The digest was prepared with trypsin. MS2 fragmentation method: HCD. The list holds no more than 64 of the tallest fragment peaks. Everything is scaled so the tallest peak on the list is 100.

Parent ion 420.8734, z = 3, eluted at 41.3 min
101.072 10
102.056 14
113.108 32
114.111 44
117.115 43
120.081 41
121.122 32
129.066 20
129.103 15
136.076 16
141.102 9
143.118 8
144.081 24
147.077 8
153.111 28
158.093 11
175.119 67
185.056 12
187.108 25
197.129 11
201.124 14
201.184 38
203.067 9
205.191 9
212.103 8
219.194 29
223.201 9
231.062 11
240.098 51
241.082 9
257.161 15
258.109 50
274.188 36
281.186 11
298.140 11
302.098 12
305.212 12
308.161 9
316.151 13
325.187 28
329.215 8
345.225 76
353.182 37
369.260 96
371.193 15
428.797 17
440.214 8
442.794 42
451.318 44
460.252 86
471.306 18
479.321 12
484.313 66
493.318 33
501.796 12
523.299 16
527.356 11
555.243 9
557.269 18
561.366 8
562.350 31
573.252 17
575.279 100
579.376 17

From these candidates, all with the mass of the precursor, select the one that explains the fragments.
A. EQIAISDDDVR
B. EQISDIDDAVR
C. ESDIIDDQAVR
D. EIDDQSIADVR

Option B: EQISDIDDAVR.

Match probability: 0.99
Marked peaks: 575.279 -> y(5), 460.252 -> y(4), 345.225 -> y(3), 175.119 -> y(1), 240.098 -> b(2)-H2O, 258.109 -> b(2), 353.182 -> b(3)-H2O, 274.188 -> y(2), 557.269 -> y(5)-H2O, 573.252 -> b(5), 371.193 -> b(3), 257.161 -> y(2)-NH3, 102.056 -> a(1), 316.151 -> ISD internal, 302.098 -> DDA internal, 298.140 -> ISD-H2O internal, 158.093 -> y(1)-NH3, 101.072 -> immonium Q, 241.082 -> b(2)-NH3, 555.243 -> b(5)-H2O, 440.214 -> b(4)-H2O